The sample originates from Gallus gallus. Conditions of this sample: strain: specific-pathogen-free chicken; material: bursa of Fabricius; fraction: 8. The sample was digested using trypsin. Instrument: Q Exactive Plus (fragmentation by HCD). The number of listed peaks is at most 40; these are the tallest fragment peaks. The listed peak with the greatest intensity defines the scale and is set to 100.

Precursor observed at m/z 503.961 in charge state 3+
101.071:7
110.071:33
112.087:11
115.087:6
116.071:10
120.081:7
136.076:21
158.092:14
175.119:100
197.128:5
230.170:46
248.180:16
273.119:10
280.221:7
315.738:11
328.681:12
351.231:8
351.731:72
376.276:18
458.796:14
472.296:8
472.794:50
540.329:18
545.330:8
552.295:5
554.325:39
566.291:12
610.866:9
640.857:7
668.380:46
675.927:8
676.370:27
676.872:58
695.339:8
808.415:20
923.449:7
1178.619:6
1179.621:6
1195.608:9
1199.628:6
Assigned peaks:
y1: 175.119
y4: 566.291
y5: 695.339
y6: 808.415
y7: 923.449
b2++: 351.731
b4++: 472.794
b5++: 554.325
b6++: 610.866
b7++: 668.380
y1-NH3: 158.092
y2-NH3: 273.119
imm. R-NH3: 112.087
imm. Y: 136.076
cleaved tag: 230.170
Top candidate: (tmt)-K(tmt)DIEYIDR
P(correct): 99%
Chemical formula: C62[13C]8H114N14[15N]2O20
Theoretical neutral mass: 1508.8604 Da
Cleavages seen: 7 of 7
Order not shown by the fragments: none